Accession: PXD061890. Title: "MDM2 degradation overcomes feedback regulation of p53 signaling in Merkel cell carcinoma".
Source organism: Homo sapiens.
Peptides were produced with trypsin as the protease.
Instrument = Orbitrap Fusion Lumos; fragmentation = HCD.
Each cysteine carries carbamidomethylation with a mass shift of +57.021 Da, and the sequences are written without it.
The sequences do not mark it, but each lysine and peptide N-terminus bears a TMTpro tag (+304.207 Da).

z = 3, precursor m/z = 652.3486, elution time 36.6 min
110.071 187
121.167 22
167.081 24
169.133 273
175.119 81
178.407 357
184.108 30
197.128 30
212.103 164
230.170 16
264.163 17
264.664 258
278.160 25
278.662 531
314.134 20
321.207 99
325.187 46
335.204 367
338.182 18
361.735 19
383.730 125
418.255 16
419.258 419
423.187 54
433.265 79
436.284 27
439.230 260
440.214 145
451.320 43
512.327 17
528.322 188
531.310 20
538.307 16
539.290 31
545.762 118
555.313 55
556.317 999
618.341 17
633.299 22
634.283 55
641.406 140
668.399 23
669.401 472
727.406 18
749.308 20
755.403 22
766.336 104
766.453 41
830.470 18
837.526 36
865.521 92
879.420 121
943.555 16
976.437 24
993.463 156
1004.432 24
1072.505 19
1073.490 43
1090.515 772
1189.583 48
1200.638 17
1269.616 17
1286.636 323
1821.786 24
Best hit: NHLPVPNLDPDTYR - confident, 99%
Modifications: only the fixed ones; Chemical formula: C81[13C]7H136N22[15N]2O26; Calculated monoisotopic mass: 1954.0233 Da; Mass error: +0.3 ppm; Share of listed intensity explained: 84%; Bond coverage: 11 of 13; From protein: Sulfite oxidase, mitochondrial (SUOX, P51687); Position in protein: 218-231; Organism: Homo sapiens; Neutral mass: 1954.024 Da; Order taken from the database: D9-D11
Peaks accounted for: 110.071 imm. H | 169.133 int. PV-CO | 175.119 y1 | 184.108 int. PN-CO | 197.128 int. PV | 212.103 int. PN | 278.662 b2^2+ | 314.134 int. PDT | 325.187 int. PNL | 335.204 b3^2+ | 338.182 y2 | 383.730 b4^2+ | 419.258 b1 | 433.265 b5^2+ | 439.230 y3 | 440.214 y7^2+ | 528.322 a2 | 538.307 b2-H2O | 539.290 b2-NH3 | 545.762 y9^2+ | 556.317 b2 | 633.299 y5-H2O | 634.283 y5-NH3 | 641.406 a3 | 669.401 b3 | 749.308 y6-NH3 | 766.336 y6 | 766.453 b4 | 837.526 a5 | 865.521 b5 | 879.420 y7 | 976.437 y8-NH3 | 993.463 y8 | 1072.505 y9-H2O | 1073.490 y9-NH3 | 1090.515 y9 | 1189.583 y10 | 1269.616 y11-NH3 | 1286.636 y11